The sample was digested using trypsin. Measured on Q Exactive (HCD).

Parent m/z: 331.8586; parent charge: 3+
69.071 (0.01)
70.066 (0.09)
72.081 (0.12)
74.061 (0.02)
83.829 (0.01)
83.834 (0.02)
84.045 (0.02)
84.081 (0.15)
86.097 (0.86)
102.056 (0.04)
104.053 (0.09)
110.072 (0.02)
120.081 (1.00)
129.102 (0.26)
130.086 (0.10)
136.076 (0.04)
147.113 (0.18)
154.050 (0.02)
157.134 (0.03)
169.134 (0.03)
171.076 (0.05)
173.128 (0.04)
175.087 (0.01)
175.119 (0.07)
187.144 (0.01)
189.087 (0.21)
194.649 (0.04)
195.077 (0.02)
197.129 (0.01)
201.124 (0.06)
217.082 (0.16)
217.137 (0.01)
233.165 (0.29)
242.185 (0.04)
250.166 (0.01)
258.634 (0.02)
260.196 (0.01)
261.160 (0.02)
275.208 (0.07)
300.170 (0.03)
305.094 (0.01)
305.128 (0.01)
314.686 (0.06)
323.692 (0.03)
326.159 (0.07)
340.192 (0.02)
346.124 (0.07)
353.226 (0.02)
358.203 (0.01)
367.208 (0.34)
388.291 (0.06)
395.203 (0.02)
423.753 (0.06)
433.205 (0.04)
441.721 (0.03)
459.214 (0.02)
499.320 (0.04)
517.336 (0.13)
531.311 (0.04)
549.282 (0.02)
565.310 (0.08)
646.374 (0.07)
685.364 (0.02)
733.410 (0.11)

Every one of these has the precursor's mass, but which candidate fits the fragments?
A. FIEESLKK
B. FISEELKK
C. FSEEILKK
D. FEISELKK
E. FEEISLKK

FISEELKK, listed as B.

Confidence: high, 99%
Peak annotations: y1 (147.113), y1²⁺ (74.061), y2 (275.208), y3 (388.291), y3²⁺ (194.649), y4 (517.336), y5 (646.374), y5²⁺ (323.692), y6 (733.410), y6²⁺ (367.208), y7²⁺ (423.753), b2 (261.160), y1-H2O (129.102), y1-NH3 (130.086), y4-H2O (499.320), y4-H2O²⁺ (250.166), y5-H2O²⁺ (314.686), y6-H2O²⁺ (358.203), a2 (233.165), int(IS-CO) (173.128), int(SE-CO) (189.087), int(IS) (201.124), int(SE) (217.082), int(LK) (242.185), int(SEE) (346.124), imm(E-H2O) (84.045), imm(K-NH3) (84.081), imm(L/I) (86.097), imm(E) (102.056), imm(F) (120.081)